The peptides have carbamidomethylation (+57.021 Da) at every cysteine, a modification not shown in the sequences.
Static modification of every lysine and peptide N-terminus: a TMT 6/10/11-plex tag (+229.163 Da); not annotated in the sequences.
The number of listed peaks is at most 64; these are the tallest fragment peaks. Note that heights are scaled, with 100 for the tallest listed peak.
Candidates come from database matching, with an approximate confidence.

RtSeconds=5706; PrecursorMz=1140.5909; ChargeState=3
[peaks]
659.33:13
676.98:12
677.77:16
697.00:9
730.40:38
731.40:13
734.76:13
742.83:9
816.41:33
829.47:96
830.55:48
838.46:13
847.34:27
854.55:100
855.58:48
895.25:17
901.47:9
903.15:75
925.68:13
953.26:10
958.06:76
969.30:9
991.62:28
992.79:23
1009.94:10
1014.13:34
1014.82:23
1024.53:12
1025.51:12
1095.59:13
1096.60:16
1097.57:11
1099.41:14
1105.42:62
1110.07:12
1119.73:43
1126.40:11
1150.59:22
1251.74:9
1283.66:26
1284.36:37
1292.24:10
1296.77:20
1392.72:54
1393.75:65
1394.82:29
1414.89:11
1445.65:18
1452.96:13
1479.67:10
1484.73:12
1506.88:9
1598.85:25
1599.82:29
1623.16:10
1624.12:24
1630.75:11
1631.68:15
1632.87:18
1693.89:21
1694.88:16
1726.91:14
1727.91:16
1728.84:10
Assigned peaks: y7 (854.55); y8 +H (991.62); y10 +FL (1251.74); y11^2+ +T (676.98); y14 +PEN[Deamidated] (1693.89); y14^2+ (847.34); y16^2+ +DQ (969.30); b5 (659.33); b6 +A (730.40); b7 +V (829.47); b14 (1598.85); b15 +Q (1726.91); y14-H2O^2+ (838.46); b11 or b22^2+ (1283.66); b6 iso1 (731.40); b7 iso1 (830.55); y7 iso1 (855.58); y8 iso1 (992.79); b14 iso1 (1599.82); y14 iso1 (1694.88); b15 iso1 (1727.91)
Likeliest peptide: GTEAAAVPEVELSDQPEN[Deamidated]TFLHPIIQIDR
Confidence: fair
Could also be: GTEAAAVPEVELSDQPENTFLHPIIQ[Deamidated]IDR - speculative
Too few site-determining ions to place the modification firmly.

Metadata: Sample origin: Homo sapiens. Exploratory study of the host proteome in bronchoalveolar lavage fluid supernatant from tuberculosis patients, comparing active pretreatment TB cases with clinically cured patients at the end of standard 6-month therapy (one of whom later relapsed). All ten patient samples were multiplexed in a single TMT 10-plex set and fractionated into 10 fractions before LC-MS. Experimental condition: material: bronchoalveolar lavage fluid supernatant; mixed groups: active TB pretreatment and end of treatment in one TMT set; extract: albumin and IgG depleted, C18 StageTip fractionated peptides; fraction: fraction 3. Digestion was done with trypsin. Acquisition: CID on Orbitrap Fusion Lumos. Fragment masses are of low resolution, good to about 0.5 m/z.